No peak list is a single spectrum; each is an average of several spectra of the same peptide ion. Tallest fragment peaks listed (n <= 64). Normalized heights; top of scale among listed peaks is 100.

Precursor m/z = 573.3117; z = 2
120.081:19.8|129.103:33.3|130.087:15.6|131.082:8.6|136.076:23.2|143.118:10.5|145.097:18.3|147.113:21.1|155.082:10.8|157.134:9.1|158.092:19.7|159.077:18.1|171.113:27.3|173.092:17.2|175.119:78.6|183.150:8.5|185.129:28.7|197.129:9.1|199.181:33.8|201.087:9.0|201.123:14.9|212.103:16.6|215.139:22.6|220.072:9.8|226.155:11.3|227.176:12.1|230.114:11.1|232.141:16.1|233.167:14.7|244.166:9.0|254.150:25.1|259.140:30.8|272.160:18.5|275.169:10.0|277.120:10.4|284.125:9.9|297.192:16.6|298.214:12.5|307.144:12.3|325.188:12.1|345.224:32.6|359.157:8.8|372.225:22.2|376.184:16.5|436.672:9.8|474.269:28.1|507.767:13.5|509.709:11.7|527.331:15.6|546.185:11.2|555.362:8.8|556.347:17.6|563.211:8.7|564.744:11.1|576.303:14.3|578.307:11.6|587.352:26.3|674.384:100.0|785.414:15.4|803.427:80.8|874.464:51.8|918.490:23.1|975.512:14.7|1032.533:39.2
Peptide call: LGTAESLELGR - near certain
Modifications: none; Elemental formula: C48H84N14O18; Calculated monoisotopic mass: 1144.6088 Da; Order taken from the database: none
Annotated peaks:
m/z 175.119: y1
m/z 232.141: y2
m/z 345.224: y3
m/z 474.269: y4
m/z 587.352: y5
m/z 674.384: y6
m/z 803.427: y7
m/z 874.464: y8
m/z 975.512: y9
m/z 1032.533: y10
m/z 171.113: b2
m/z 272.160: b3
m/z 158.092: y1-NH3
m/z 785.414: y7-H2O
m/z 507.767: y10-H2O++
m/z 254.150: b3-H2O
m/z 325.188: b4-H2O
m/z 143.118: a2
m/z 244.166: a3
m/z 131.082: internal GT-CO
m/z 145.097: internal TA-CO
m/z 155.082: internal TA-H2O
m/z 159.077: internal GT
m/z 173.092: internal TA
m/z 201.087: internal AE
m/z 201.123: internal SL
m/z 212.103: internal GTA-H2O
m/z 230.114: internal GTA
m/z 359.157: internal GTAE

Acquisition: Derived from Escherichia coli. The experiment used HCD for fragmentation.